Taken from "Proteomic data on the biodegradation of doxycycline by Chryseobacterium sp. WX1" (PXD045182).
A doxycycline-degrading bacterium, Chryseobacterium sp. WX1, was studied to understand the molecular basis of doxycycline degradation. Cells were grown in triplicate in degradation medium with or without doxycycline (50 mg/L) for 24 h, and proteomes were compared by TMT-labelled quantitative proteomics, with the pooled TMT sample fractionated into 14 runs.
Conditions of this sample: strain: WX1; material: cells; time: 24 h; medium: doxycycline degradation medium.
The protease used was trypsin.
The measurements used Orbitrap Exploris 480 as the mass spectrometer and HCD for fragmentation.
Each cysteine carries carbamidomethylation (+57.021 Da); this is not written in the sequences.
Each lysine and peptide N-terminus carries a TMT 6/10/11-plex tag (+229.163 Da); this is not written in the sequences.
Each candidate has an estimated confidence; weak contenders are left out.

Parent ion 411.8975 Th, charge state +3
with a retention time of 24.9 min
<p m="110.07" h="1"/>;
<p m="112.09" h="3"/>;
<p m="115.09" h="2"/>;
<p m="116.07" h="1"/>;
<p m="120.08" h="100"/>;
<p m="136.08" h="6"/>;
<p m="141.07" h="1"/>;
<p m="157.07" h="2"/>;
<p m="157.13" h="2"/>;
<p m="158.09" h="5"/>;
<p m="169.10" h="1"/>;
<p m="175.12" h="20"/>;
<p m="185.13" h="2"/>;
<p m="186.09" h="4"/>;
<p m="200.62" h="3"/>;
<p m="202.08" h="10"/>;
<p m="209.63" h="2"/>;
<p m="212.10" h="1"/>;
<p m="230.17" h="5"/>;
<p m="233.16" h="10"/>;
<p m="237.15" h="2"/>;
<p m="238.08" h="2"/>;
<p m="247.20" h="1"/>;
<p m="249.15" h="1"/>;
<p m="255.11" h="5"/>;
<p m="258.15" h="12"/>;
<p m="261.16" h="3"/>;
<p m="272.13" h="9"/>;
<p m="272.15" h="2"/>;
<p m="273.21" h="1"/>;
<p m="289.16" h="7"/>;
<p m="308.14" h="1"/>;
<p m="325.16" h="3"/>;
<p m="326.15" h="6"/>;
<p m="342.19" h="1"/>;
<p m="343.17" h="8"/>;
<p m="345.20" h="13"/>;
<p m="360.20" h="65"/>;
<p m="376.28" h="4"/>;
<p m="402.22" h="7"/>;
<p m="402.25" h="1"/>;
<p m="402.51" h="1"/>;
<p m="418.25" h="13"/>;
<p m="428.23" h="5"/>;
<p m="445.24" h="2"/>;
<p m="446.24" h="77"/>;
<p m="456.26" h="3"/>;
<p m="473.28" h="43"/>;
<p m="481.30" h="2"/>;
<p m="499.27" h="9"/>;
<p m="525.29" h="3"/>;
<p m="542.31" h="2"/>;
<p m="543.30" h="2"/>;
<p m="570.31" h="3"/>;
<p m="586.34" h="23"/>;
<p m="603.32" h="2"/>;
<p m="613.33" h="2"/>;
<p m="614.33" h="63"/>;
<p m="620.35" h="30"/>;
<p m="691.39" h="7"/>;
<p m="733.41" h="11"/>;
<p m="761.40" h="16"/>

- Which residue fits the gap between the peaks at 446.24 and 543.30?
  Taking the difference yields 97.06, in agreement with proline (P), residue mass 97.05.

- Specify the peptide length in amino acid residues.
  9 residues long.

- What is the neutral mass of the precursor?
  Neutral mass = 3 × (m/z − 1.00728) = 1232.671 Da.

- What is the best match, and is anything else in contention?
  DTPAFIANR, probability 99%

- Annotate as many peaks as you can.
  112.09 = imm(R-NH3); 120.08 = imm(F); 157.13 = internal IA-CO; 158.09 = y(1)-NH3; 169.10 = internal PA; 175.12 = y(1); 185.13 = internal IA; 186.09 = internal AN; 230.17 = cleaved tag; 233.16 = internal FI-CO; 237.15 = y(4) 2+; 261.16 = internal FI; 272.13 = y(2)-NH3; 289.16 = y(2); 342.19 = y(3)-H2O; 343.17 = y(3)-NH3; 345.20 = b(1); 360.20 = y(3); 418.25 = a(2); 428.23 = b(2)-H2O; 446.24 = b(2); 456.26 = y(4)-NH3; 473.28 = y(4); 525.29 = b(3)-H2O; 543.30 = b(3); 586.34 = a(4); 603.32 = y(5)-NH3; 614.33 = b(4); 620.35 = y(5); 691.39 = y(6); 733.41 = a(5); 761.40 = b(5)

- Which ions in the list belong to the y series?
  y1, y2, y3, y4, y5 and y6.

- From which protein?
  3-hydroxyacyl-CoA dehydrogenase (AOB46_11055, A0A0N0ZUM3, Chryseobacterium indologenes), residues 204 to 212 (shared; other genes: 5).

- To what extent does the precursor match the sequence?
  Calculated m/z: 411.8978; error: -0.8 ppm.

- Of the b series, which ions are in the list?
  b1, b2, b3, b4 and b5.